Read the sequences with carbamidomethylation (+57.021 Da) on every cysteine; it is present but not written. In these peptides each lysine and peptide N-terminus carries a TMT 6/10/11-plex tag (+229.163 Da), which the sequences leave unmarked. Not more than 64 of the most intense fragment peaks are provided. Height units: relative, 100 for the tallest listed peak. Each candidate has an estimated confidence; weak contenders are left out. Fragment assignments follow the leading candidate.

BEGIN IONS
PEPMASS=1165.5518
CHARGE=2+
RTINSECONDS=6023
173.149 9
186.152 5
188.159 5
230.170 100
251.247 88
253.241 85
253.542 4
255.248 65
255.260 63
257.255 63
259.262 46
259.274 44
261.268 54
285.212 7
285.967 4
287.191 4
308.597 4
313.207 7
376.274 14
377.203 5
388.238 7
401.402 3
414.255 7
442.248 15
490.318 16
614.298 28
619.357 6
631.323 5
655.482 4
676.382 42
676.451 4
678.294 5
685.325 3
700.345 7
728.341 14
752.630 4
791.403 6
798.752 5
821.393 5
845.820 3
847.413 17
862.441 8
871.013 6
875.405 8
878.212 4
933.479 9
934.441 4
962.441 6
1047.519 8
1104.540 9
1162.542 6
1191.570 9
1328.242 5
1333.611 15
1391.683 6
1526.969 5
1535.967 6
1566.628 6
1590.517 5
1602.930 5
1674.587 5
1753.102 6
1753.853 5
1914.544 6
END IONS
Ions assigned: 376.274 = y1 +K, 490.318 = y2 +N, 619.357 = y3 +E, 676.382 = y4 +G, 791.403 = y5 +N(deam), 862.441 = y6 +A, 933.479 = y7 +A, 1047.519 = y8 +N, 1104.540 = y9 +G, 1191.570 = y10 +S, 1391.683 = y12 +SL, 377.203 = b1 +M(ox), 678.294 = b4 +EGD, 875.405 = y15-H2O 2+, 442.248 = b2-CH4SO, 614.298 = b4-CH4SO, 728.341 = b5-CH4SO, 962.441 = b7-CH4SO, 1162.542 = b9-CH4SO, 1333.611 = b11-CH4SO, 230.170 = whole tag
Matches: {"M(ox)EGDNFSLSGNAAN(deam)GENK": "probable"}
Modifications: oxidation on M1 and deamidation on N14 | Chemical formula: C90[13C]8H154N24[15N]2O37S | Calculated monoisotopic mass: 2329.0898 Da | Explained intensity: 32% | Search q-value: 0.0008 | From protein: VWFD domain-containing protein (MGAL_10B092382A, A0A8B6HNF8) | Position in protein: 1685-1702 | Taxon: Mytilus galloprovincialis

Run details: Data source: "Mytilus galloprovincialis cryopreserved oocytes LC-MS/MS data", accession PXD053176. Sample: Mytilus galloprovincialis. Conditions of this sample: material: oocytes; multiplexed conditions: seawater control, DMSO 1.5 M, ethylene glycol 1.5 M, each cryoprotectant with flash freezing or monitored slow freezing; fraction: 3. Digestion protease: trypsin. The instrument in this experiment was LTQ Orbitrap Elite.